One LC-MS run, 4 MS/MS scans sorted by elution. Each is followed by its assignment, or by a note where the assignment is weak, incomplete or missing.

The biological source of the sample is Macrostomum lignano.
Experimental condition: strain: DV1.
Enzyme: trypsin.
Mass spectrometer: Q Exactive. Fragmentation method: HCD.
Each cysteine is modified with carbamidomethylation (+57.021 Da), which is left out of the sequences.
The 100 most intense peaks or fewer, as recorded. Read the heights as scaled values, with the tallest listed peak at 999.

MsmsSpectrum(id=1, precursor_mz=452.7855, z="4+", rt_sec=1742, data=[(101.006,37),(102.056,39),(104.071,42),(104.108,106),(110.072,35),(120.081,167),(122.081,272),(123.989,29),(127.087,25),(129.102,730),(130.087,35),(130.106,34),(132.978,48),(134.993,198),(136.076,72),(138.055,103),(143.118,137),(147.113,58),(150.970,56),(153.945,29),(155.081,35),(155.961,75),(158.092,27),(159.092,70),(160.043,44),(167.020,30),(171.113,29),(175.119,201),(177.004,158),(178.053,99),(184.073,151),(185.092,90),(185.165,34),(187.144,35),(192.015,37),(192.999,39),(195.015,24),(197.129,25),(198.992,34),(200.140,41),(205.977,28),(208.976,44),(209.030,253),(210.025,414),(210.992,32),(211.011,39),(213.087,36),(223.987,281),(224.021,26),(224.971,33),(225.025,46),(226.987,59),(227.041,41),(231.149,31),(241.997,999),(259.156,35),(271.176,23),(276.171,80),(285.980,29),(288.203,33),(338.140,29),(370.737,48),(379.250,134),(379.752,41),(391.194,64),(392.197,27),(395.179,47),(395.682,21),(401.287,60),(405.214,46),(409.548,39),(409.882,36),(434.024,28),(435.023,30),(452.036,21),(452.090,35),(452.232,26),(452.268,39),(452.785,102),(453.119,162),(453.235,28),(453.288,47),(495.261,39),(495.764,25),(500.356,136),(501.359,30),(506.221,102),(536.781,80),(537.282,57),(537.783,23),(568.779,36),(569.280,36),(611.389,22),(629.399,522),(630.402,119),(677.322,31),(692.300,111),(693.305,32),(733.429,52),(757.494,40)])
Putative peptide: unidentified

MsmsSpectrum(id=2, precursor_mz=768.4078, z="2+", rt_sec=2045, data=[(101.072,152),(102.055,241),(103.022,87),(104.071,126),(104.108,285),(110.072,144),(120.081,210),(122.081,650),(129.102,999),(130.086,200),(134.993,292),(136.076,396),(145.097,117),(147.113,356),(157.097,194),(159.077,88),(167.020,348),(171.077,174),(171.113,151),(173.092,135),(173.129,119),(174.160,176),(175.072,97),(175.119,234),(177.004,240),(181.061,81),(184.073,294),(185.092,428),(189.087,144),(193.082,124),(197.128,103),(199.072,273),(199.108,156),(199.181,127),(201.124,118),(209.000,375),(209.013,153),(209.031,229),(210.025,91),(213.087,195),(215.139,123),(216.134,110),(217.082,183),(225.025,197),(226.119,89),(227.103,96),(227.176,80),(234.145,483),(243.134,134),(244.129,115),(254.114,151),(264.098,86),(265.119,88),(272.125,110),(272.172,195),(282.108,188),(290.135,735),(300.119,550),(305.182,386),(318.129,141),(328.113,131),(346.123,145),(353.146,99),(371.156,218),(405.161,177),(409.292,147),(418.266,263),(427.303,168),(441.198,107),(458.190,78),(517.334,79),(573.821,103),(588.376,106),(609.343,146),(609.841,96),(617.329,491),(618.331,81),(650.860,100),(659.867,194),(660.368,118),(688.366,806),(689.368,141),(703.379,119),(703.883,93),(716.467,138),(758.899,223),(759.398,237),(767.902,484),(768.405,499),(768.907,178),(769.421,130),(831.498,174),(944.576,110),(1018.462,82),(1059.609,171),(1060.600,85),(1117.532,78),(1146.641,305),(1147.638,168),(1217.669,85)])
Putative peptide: no confident match

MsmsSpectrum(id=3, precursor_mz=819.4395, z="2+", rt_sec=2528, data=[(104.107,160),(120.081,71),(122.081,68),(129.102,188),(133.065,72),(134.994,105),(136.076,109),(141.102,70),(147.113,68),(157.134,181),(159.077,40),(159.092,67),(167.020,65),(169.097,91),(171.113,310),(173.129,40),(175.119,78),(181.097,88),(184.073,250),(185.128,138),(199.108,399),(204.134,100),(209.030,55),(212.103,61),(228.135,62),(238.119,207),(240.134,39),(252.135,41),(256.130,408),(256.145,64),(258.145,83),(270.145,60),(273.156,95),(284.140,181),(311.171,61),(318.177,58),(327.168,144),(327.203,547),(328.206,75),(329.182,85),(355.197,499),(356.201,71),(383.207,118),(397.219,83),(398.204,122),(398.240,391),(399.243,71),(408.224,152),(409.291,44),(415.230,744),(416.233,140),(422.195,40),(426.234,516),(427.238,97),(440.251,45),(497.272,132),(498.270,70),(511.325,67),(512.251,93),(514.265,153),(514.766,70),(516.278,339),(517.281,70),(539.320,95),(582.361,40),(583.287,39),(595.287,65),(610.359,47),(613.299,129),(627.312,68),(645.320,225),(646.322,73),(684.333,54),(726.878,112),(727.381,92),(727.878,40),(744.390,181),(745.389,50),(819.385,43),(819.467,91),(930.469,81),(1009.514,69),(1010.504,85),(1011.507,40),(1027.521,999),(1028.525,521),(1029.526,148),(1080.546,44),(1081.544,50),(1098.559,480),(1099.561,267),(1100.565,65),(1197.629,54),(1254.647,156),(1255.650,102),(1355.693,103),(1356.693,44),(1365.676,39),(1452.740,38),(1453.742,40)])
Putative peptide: no reliable match
Seems to contain ions of: IAPTGVAPWVETPNGK (2+), giving y1 at 147.11, b2 at 185.13, y2 at 204.13, y3 at 318.18, y4 at 415.23, b5 at 440.25, y5 at 516.28, b6 at 539.32, b7 at 610.36, y6 at 645.32, y7 at 744.39, y8 at 930.47, y9 at 1027.52, y10 at 1098.56, y11 at 1197.63, y12 at 1254.65, y13 at 1355.69, y14 at 1452.74

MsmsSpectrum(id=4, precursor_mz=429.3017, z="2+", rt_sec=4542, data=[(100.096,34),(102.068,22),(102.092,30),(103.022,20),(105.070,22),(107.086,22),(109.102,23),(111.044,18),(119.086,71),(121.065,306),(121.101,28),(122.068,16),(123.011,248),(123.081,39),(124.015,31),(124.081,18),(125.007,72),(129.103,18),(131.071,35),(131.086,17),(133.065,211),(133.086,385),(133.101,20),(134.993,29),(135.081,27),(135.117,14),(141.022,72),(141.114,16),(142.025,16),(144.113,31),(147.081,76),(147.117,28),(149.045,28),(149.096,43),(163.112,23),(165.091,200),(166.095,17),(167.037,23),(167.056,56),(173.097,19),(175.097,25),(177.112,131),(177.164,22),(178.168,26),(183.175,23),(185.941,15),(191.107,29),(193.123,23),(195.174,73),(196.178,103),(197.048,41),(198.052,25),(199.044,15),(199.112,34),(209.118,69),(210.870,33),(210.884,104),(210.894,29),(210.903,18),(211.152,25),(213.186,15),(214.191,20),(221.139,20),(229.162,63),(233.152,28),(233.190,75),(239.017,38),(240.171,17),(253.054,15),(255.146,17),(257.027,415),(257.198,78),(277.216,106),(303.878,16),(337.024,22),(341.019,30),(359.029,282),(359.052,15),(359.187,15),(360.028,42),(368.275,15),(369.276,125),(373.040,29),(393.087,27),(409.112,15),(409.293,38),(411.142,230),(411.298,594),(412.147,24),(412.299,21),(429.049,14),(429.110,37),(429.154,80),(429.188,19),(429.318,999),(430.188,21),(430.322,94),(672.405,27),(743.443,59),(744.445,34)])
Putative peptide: unidentified